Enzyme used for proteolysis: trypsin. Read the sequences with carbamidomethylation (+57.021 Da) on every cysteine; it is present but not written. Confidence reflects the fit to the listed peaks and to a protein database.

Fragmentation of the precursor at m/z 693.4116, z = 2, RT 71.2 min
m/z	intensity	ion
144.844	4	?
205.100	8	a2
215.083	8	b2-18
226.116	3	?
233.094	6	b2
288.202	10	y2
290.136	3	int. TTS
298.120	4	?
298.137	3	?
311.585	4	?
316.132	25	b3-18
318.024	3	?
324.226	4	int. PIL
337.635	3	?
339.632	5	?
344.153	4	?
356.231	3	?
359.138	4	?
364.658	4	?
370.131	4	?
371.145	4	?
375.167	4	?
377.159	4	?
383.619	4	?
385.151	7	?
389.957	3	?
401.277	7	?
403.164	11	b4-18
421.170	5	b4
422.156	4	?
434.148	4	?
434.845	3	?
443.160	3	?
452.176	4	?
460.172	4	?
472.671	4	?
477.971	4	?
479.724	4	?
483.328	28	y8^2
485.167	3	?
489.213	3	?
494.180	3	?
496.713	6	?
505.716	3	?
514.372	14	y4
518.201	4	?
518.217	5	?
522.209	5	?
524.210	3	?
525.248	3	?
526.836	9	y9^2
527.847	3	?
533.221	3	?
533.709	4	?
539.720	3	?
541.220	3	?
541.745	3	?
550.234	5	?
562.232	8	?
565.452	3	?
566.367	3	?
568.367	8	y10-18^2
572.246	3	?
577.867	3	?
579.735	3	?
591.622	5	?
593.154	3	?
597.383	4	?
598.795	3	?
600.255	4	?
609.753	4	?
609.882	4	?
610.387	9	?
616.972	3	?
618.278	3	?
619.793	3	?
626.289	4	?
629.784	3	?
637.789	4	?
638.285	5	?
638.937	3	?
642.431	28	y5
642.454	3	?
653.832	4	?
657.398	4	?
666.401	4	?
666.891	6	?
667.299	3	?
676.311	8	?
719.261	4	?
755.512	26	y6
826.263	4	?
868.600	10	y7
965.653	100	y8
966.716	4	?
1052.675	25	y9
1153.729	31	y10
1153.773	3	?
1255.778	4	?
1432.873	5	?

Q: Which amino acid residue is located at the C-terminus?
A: It is arginine (R).

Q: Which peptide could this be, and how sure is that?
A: MTTSPILQLLLR
Estimated probability: 0.99

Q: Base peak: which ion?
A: m/z 965.653 is identified as y8, representing the last 8 residues (PILQLLLR), charge 1+.

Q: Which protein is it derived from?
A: Gastric inhibitory polypeptide receptor (GIPR, P48546), residues 1 to 12.

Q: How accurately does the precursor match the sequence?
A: The theoretical m/z is 693.4129, which gives an error of -1.8 ppm.